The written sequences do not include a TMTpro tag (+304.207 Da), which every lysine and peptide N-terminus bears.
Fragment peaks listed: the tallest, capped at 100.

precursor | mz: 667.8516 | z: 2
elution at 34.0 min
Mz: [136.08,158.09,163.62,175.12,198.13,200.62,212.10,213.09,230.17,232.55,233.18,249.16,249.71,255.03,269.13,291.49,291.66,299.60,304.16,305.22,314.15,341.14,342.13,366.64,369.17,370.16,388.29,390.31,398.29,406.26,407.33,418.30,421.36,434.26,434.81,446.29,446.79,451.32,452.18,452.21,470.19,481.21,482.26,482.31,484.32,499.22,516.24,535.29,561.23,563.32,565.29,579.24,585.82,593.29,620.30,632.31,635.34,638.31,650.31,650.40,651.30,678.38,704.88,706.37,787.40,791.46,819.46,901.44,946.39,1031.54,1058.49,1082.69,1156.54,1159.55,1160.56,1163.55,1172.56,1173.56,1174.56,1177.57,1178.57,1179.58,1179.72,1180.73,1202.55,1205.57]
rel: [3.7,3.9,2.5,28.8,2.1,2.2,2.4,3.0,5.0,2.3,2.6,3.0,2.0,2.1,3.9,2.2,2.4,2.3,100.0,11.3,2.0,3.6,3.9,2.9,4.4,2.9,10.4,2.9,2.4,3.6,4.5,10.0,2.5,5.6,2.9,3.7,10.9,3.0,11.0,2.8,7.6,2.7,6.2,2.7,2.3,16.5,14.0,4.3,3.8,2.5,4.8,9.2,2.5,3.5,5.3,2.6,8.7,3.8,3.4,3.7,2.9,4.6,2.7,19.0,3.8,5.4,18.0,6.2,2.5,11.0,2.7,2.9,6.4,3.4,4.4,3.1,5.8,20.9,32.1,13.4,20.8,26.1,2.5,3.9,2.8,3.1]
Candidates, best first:
- ENSAIPDER - very high
PTMs: only the fixed ones | Molecular formula: C49[13C]7H92N14[15N]2O21 | Precursor mass error: +6.6 ppm | Share of listed intensity explained: 42% | Cleavages seen: 7 of 8 | Taxon: Mus musculus | Measured neutral mass: 1333.689 Da | Stretches of unproven order: P6-D7
Explained peaks: y1-NH3 at 158.09, y1 at 175.12, y2 at 304.16, tag ion at 305.22, internal-PDE at 342.13, a1 at 406.26, b1 at 434.26, y4-NH3 at 499.22, y4 at 516.24, b3 at 635.34, a4 at 678.38, b4 at 706.37, y7 at 787.40, a5 at 791.46, b5 at 819.46, y8 at 901.44, b7 at 1031.54

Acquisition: Organism(s): Mus musculus. Sample conditions: run type: fraction series; material: hippocampus; fraction: 13. Peptides were generated by digestion with trypsin. Peptides were fragmented with HCD and the spectra were recorded on Orbitrap Exploris 480.